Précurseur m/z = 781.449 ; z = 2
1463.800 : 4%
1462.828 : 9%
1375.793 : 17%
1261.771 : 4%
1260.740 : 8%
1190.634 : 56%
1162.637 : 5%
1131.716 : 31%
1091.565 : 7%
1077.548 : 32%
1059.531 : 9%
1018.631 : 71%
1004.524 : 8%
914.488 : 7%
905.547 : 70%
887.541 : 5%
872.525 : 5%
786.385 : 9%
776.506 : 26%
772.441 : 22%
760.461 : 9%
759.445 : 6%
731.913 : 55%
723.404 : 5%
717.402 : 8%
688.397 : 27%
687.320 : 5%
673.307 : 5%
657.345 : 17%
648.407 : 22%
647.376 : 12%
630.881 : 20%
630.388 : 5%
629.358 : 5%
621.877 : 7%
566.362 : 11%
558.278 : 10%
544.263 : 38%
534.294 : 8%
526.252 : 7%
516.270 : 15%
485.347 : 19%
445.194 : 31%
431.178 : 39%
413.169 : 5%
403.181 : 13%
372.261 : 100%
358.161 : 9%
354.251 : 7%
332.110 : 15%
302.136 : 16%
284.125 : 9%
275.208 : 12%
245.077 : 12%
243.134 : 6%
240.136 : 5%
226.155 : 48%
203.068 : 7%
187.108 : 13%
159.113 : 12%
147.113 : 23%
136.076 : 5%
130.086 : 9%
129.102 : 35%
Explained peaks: y1-H2O 129.102; y1-NH3 130.086; immonium Y 136.076; y1 147.113; a2 159.113; b2 187.108; internal SD 203.068; internal PK 226.155; internal EL 243.134; internal DE 245.077; y2 275.208; b3-H2O 284.125; b3 302.136; internal SDE 332.110; y3-H2O 354.251; internal DEL 358.161; y3 372.261; a4 403.181; b4-H2O 413.169; b4 431.178; internal SDEL 445.194; y4 485.347; a5 516.270; b5-H2O 526.252; internal IEKY 534.294; b5 544.263; y9^2 566.362; y10-H2O^2 621.877; y10^2 630.881; y5 648.407; b6 657.345; y11^2 688.397; y12-NH3^2 723.404; y12^2 731.913; precursor-H2O^2 772.441; y6 776.506; b7 786.385; y7-H2O 887.541; y7 905.547; b8 914.488; y8 1018.631; b9-H2O 1059.531; b9 1077.548; y9 1131.716; a10 1162.637; b10 1190.634; y11 1375.793; y12 1462.828
Leading candidate: VSDELIEKYLPKK [very high, 99%]
Mods: none
Calculated monoisotopic mass: 1560.8763 Da
Matched intensity: 91%
Protein: A-type ATP synthase subunit B (atpB, Q6LYE6)
Protein positions: 450-462
Taxon: Methanococcus maripaludis
Observed mass: 1560.883 Da

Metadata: Species listed for the study: Nitratidesulfovibrio vulgaris str. Hildenborough and Methanococcus maripaludis S2. Sample conditions: treatment: monoculture; material: whole cells; medium: CCMA medium, anaerobic, 37 °C; time: stationary phase. Protein digestion was performed with trypsin. Instrument and fragmentation method: Orbitrap Exploris 480, HCD.